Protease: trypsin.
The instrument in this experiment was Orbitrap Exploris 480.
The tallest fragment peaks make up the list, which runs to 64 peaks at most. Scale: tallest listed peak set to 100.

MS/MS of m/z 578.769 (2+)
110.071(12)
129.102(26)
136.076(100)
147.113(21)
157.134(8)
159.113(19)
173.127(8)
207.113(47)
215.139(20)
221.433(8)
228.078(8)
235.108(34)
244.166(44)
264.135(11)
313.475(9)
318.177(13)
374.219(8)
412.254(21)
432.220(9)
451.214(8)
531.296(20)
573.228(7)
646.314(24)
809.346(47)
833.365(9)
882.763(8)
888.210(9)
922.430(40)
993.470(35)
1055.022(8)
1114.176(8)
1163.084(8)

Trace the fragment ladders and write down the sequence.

Precursor m/z 578.769 at 2+ works out to 1155.523 Da neutral mass.

The y ions, taken from the C-terminus, build up from water plus a proton (19.018):
y1 147.113: +128.095 = K
y3 318.177: +171.064 = a gap that fits G + N (order open)
y4 432.220: +114.043 = N
y6 646.314: +214.094 = a gap that fits D + V (order open)
y7 809.346: +163.032 = M(+31.99)
y8 922.430: +113.084 = L/I
y9 993.470: +71.040 = A
From: last y ion; to: whole peptide (MH+); difference: 163.06 = Y

Together the steps give YALM[+31.9898]{214.094}N{171.064}K, with each open stretch written as its mass. Mass does not tell L from I, so L stands for either.

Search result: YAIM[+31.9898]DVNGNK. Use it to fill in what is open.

214.094: DV, 214.095 by calculation
171.064: GN, 171.064 by calculation
Calculated mass 1155.523 Da; observed 1155.523 Da.

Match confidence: fairly confident, 90%
Peak assignments:
147.113 → y1
318.177 → y3
432.220 → y4
646.314 → y6
809.346 → y7
922.430 → y8
993.470 → y9
235.108 → b2
129.102 → y1-18
207.113 → a2
136.076 → imm Y